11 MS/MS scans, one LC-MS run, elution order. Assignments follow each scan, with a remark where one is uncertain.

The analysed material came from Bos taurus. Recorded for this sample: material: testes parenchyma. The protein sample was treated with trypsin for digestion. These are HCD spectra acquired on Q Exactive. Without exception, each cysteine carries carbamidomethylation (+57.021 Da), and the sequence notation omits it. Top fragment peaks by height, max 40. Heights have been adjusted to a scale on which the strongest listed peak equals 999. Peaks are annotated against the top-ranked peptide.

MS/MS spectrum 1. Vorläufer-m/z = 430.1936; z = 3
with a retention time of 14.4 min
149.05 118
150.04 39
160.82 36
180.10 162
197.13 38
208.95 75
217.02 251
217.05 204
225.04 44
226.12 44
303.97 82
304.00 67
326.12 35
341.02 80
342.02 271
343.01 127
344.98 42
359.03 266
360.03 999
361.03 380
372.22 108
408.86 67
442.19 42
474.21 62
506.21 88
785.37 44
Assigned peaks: y(3) at 372.22, y(8)-NH3^2 at 506.21, prec-CH4SO^3 at 408.86, y(6) at 785.37, y(7)-NH3^2 at 442.19, b(2)-CH4SO at 197.13
First choice: LM(ox)QDM(ox)EHPQK (toss-up)

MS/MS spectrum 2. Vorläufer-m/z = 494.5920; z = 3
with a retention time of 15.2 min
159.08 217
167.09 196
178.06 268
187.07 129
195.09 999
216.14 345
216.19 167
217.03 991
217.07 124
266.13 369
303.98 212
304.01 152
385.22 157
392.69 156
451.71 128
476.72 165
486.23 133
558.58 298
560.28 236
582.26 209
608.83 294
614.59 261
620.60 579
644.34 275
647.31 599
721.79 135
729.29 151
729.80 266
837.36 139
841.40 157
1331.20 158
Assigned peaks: b(2) at 195.09, b(3) at 266.13, y(10)^2 at 608.83, y(11)^2 at 644.34, a(2) at 167.09, y(3) at 385.22
First choice: GHAPVEQQHITHK (very likely)
Cleavages seen: 3 of 12
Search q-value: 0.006

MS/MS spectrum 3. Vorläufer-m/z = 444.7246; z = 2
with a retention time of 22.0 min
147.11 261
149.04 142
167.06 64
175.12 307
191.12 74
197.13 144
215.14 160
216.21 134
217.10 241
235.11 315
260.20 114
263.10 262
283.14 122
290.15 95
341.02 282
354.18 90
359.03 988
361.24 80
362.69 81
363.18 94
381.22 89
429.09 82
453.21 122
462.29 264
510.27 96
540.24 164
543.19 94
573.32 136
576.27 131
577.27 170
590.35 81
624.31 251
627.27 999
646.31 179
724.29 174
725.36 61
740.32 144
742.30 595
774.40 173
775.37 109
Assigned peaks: y(1) at 175.12, y(5) at 646.31, a(2) at 215.14, y(6) at 775.37
First choice: IENEEVR (toss-up); else LEQDLDR (long shot)

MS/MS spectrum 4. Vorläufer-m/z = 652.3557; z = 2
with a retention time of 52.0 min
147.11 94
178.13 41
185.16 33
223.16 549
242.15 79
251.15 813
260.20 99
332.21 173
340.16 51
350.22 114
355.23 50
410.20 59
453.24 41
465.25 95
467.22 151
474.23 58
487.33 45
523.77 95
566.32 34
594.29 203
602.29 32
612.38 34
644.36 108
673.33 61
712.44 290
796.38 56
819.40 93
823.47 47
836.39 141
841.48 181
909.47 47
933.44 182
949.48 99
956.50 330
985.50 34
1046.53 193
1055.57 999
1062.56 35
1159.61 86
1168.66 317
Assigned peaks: y(7) at 836.39, y(8) at 949.48, b(3) at 242.15, y(6) at 673.33, y(4) at 474.23, b(4) at 355.23, y(9) at 1062.56, y(5) at 602.29
First choice: AAVILYAQPSDR (very likely)
Cleavages seen: 6 of 11
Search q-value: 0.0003

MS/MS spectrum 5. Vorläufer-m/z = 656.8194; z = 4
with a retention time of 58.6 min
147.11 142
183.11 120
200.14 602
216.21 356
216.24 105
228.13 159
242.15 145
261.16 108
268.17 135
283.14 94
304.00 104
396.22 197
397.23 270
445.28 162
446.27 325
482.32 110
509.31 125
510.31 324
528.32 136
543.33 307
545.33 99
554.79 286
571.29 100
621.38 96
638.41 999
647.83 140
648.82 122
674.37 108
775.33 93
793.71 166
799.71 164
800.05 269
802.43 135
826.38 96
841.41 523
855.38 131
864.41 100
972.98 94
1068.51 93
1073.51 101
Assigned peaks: a(2) at 200.14, y(22)^3 isotope at 800.05, y(22)^3 at 799.71, b(2) at 228.13, int. AVA at 242.15, y(1) at 147.11, y(7) at 802.43, b(16)^2 at 855.38, y(6) at 674.37, y(10)-NH3^2 at 571.29, y(5) at 545.33, y(18)^2 at 972.98
First choice: NLEEGHSSAVAAHYNELQEVGLEK (very likely)
Cleavages seen: 7 of 23
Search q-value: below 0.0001

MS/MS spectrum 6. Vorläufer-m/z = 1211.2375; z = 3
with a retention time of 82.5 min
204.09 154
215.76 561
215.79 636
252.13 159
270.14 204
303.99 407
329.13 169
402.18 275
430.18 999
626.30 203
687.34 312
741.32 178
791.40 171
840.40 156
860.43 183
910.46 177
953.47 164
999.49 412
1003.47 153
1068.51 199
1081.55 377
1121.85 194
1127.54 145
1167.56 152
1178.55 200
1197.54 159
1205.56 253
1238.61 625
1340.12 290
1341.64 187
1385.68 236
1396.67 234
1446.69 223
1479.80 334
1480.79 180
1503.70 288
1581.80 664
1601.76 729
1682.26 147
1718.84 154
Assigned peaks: b(4) at 430.18, y(32)^2 at 1601.76, y(16) at 1581.80, y(13) at 1238.61, y(10) at 999.49, y(7) at 687.34, y(27)^2 at 1340.12, y(30)^2 at 1503.70, a(4) at 402.18, prec-NH3^3 at 1205.56, y(14) at 1385.68, y(28)^2 at 1396.67, b(3) at 270.14, b(6) at 626.30, b(7) at 741.32, y(18)^2 at 910.46, y(16)^2 at 791.40, int. PAC at 329.13, b(9) at 953.47, b(23)^2 at 1197.54, b(3)-H2O at 252.13, b(8) at 840.40, y(17) at 1718.84, y(20)^2 at 1003.47, y(24)^2 at 1167.56
First choice: TPACPVDVLSEEGDGVADTHPVFPAAPSQPGPSSSR (very likely)
Cleavages seen: 15 of 35
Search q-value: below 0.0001

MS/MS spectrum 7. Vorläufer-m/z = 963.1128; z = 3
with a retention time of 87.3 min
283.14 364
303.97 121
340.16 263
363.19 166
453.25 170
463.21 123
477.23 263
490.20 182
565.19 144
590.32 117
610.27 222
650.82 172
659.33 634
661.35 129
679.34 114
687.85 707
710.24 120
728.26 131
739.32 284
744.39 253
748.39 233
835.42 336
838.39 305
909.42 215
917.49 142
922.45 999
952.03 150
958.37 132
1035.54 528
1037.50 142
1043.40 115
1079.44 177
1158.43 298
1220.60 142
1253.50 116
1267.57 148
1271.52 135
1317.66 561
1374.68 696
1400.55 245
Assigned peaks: y(9) at 922.45, y(14)^2 at 687.85, y(14) at 1374.68, y(13)^2 at 659.33, y(13) at 1317.66, y(10) at 1035.54, int. PGQ at 283.14, y(8) at 835.42, b(10) at 1158.43, int. GPGQ at 340.16, y(4) at 477.23, y(15)^2 at 744.39, b(12) at 1400.55, y(7) at 748.39, y(13)-NH3^2 at 650.82, y(3) at 363.19, b(5) at 565.19, y(12) at 1220.60, b(11) at 1271.52, b(6) at 728.26, y(6) at 661.35, b(6)-H2O at 710.24, y(5) at 590.32, b(11)-H2O at 1253.50, b(9) at 1043.40, y(14)-NH3^2 at 679.34
First choice: M(ox)SENSYSLDDLEIGPGQLSSSALNSEK (near certain)
Cleavages seen: 17 of 26
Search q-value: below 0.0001

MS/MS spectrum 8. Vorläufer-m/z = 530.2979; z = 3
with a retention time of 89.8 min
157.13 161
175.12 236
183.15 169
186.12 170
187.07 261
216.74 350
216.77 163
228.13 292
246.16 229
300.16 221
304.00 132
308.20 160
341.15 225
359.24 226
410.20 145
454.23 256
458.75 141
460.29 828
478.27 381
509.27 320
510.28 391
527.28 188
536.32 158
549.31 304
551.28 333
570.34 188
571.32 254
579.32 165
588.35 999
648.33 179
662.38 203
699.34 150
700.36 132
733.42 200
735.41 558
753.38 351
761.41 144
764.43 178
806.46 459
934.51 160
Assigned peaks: y(4) at 478.27, y(5) at 549.31, y(6) at 662.38, y(9)^2 at 527.28, b(7) at 764.43, b(5) at 536.32
First choice: LHITALDYLAPYAK (very likely)
Cleavages seen: 5 of 13
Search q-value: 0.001
Further peaks fit a co-eluting peptide: EAINVEQAFQTIAR, 3+, precursor 530.61. Ions: y(1) at 175.12, y(2) at 246.16, y(3) at 359.24, y(4) at 460.29, y(5) at 588.35, y(6) at 735.41, y(8) at 934.51

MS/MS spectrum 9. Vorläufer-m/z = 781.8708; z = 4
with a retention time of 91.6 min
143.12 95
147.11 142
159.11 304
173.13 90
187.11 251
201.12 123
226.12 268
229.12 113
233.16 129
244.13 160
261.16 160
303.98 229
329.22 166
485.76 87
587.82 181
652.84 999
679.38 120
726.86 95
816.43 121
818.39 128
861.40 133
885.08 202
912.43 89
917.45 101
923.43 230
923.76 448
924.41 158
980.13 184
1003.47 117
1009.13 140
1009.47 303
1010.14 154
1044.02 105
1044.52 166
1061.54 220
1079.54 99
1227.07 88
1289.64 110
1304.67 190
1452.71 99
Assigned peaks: y(26)^3 isotope at 923.76, a(2) at 159.11, y(29)^3 isotope at 1009.47, b(3)-H2O at 226.12, b(2) at 187.11, y(26)^3 at 923.43, y(10) at 1061.54, y(25)^3 at 885.08, y(28)^3 at 980.13, y(11)^2 at 587.82, y(10)-NH3 at 1044.52, b(3) at 244.13, y(2) at 261.16, y(1) at 147.11, y(29)^3 at 1009.13, y(24)^3 at 861.40, y(23)^3 at 818.39, int. LD-CO at 201.12, y(7) at 816.43, y(6) at 679.38, int. LD at 229.12, y(12) at 1289.64, y(19)^2 at 1044.02, y(13) at 1452.71, y(13)^2 at 726.86, y(23)^2 at 1227.07
First choice: VSGLDAEGDGHGPGFYLYDLGSTHGTFLNK (near certain)
Cleavages seen: 16 of 29
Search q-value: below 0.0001

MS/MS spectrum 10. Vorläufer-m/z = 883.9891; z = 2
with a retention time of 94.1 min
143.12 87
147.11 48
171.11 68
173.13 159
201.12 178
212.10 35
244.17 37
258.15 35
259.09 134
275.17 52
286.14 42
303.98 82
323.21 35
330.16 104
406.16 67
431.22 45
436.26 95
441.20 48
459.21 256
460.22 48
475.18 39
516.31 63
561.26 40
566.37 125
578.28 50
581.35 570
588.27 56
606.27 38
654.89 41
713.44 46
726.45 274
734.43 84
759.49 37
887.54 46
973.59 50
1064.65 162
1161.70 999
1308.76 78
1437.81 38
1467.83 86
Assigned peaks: y(10) at 1161.70, y(10)^2 at 581.35, y(6) at 726.45, b(4) at 459.21, b(2) at 201.12, y(9) at 1064.65, a(2) at 173.13, int. EE at 259.09, b(3) at 330.16, int. PPLQ at 436.26, y(11) at 1308.76, int. EEF at 406.16, y(4) at 516.31, b(5)-H2O at 588.27, y(2) at 275.17, a(5) at 578.28, y(1) at 147.11, b(4)-H2O at 441.20, a(4) at 431.22, y(11)^2 at 654.89, b(5) at 606.27, y(12) at 1437.81, y(2)-NH3 at 258.15
First choice: SIEEFPPLQPILQQK (near certain)
Cleavages seen: 9 of 14
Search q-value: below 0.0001

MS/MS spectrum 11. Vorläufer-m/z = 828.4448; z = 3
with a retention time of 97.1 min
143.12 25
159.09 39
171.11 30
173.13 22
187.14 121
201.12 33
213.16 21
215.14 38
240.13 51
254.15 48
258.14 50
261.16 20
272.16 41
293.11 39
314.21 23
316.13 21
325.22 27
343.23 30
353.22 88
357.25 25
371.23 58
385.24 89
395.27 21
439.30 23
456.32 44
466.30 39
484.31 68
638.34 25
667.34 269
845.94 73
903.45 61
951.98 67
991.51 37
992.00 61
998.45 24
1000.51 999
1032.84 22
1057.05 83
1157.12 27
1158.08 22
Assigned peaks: y(17)^2 at 1000.51, int. ASLL at 385.24, b(4)-H2O at 353.22, y(18)^2 at 1057.05, y(14)^2 at 845.94, b(5) at 484.31, y(16)^2 at 951.98, y(17)-NH3^2 at 992.00, y(15)^2 at 903.45, b(4) at 371.23, b(3)-H2O at 240.13, b(3) at 258.14, int. ASL-H2O at 254.15, a(5) at 456.32, int. ASL at 272.16, b(5)-H2O at 466.30, y(17)-H2O^2 at 991.51, int. SL at 201.12, b(2) at 171.11, a(4) at 343.23, a(2) at 143.12, int. SLL at 314.21, int. SL-CO at 173.13
First choice: VASLLPPDFQSSLERPELELSR (very likely)
Cleavages seen: 7 of 21
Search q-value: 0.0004